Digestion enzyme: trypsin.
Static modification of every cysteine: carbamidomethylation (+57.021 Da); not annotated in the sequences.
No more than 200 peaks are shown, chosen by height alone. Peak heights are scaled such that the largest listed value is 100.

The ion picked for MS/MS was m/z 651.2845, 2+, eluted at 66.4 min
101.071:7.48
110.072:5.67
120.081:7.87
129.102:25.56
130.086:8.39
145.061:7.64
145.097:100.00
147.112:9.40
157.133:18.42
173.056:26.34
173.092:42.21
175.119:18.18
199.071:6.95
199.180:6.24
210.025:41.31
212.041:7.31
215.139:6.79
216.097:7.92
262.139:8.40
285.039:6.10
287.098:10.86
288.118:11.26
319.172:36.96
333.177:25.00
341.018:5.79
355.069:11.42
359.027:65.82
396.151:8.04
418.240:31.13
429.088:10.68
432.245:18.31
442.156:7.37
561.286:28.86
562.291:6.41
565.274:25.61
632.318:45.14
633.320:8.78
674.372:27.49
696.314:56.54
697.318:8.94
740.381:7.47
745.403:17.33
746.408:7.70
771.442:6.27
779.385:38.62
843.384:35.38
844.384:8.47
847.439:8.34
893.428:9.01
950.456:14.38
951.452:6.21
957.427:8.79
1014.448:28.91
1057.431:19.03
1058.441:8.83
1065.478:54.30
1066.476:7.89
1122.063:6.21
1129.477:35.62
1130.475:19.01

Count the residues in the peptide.
Its length is 12 residues.

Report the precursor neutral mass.
M = (m/z − 1.00728) × 2 = 1300.554 Da.

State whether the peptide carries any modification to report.
Yes. On the peptide: oxidation on M8.

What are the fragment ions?
175.12 -> y_1 +R; 319.17 -> y_3 +GS; 418.24 -> y_4 +V; 565.27 -> y_5 +M(+15.99); 696.31 -> y_6 +M; 843.38 -> y_7 +F; 957.43 -> y_8 +N; 1014.45 -> y_9 +G; 1129.48 -> y_10 +D; 173.09 -> b_2 +TA; 288.12 -> b_3 +D; 632.32 -> y_6-64; 779.39 -> y_7-64; 893.43 -> y_8-64; 950.46 -> y_9-64; 1065.48 -> y_10-64; 442.16 -> b_5-17; 145.10 -> a_2; 145.06 -> int(GS); 173.06 -> int(DG); 287.10 -> int(DGN); 120.08 -> imm(F); 633.32 -> y_6-64 M+1; 697.32 -> y_6 M+1; 844.38 -> y_7 M+1; 951.45 -> y_9-64 M+1; 1066.48 -> y_10-64 M+1; 1130.48 -> y_10 M+1

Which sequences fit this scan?
1) TADGNFMM(+15.99)VGSR [0.98]

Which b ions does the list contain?
b2 and b3.

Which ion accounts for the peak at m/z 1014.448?
Assignment for m/z 1014.448: y_9, i.e. the last 9 residues (GNFMMVGSR), charge 1+.